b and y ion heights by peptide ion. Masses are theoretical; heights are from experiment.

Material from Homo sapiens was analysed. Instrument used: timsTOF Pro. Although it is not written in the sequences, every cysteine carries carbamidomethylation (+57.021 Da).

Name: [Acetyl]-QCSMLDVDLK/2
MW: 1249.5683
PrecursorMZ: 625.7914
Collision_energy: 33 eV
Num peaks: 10
375.22 45 y3
474.29 53 y4
549.18 65 b4
589.32 100 y5
662.26 18 b5
702.40 56 y6
777.29 33 b6
833.44 5 y7
876.36 14 b7
1104.47 12 b9

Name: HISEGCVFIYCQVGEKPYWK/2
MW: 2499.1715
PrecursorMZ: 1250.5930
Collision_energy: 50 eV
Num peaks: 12
333.19 45 y2
467.22 14 b4
524.25 69 b5
593.31 100 y4
684.28 55 b6
721.40 17 y5
907.47 63 y7
930.41 56 b8
1043.50 55 b9
1134.59 77 y9
1206.56 14 b10
1457.69 30 y11

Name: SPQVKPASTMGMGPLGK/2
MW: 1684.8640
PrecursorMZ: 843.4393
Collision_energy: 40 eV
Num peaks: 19
313.15 23 b3
412.22 100 b4
414.27 16 y4
471.29 33 y5
540.31 32 b5
602.33 16 y6
637.37 46 b6
659.35 12 y7
708.40 4 b7
790.40 12 y8
795.44 17 b8
891.44 5 y9
978.47 15 y10
1027.52 7 b10
1049.51 8 y11
1146.56 22 y12
1215.59 4 b12
1272.61 4 b13
1274.66 12 y13

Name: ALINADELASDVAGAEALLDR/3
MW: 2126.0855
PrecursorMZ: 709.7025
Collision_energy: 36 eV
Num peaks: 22
290.15 43 y2
403.23 42 y3
412.26 33 b4
483.29 26 b5
507.78 48 y10++
516.31 55 y4
565.30 42 y11++
587.35 59 y5
598.32 42 b6
700.87 22 y14++
716.39 100 y6
727.36 48 b7
787.43 59 y7
840.45 8 b8
844.45 61 y8
911.48 47 b9
915.49 46 y9
998.52 34 b10
1014.56 8 y10
1113.54 29 b11
1212.61 25 b12
1216.62 44 y12

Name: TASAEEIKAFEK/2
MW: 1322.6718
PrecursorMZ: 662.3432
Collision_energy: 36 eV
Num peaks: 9
423.22 54 y3
494.26 51 y4
589.25 13 b6
622.36 100 y5
735.44 29 y6
864.48 79 y7
993.53 14 y8
1064.56 28 y9
1151.59 93 y10

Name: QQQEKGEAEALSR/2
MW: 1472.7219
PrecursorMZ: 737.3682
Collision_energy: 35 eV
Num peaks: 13
257.12 51 b2
262.15 81 y2
375.24 28 y3
385.18 56 b3
446.27 63 y4
575.31 44 y5
642.32 14 b5
646.35 15 y6
775.39 27 y7
832.42 100 y8
960.51 13 y9
1028.46 28 b9
1089.55 14 y10

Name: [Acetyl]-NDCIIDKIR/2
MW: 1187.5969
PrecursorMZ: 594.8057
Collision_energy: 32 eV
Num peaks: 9
272.09 94 b2
288.20 37 y2
416.30 62 y3
531.32 74 y4
545.20 44 b4
644.41 100 y5
773.31 35 b6
917.52 48 y7
1014.49 34 b8

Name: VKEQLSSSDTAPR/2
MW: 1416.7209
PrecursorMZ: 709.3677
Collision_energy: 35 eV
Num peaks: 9
357.21 45 b3
444.26 100 y4
485.27 88 b4
559.28 41 y5
598.36 36 b5
646.32 39 y6
820.38 79 y8
1061.52 15 y10
1190.56 85 y11

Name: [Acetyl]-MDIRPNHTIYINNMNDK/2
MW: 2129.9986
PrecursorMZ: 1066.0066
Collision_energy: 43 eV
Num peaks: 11
376.18 76 y3
507.22 15 y4
558.27 66 b4
621.27 32 y5
655.32 100 b5
735.31 35 y6
848.39 31 y7
1011.46 29 y8
1120.56 16 b9
1124.54 16 y9
1396.70 16 b11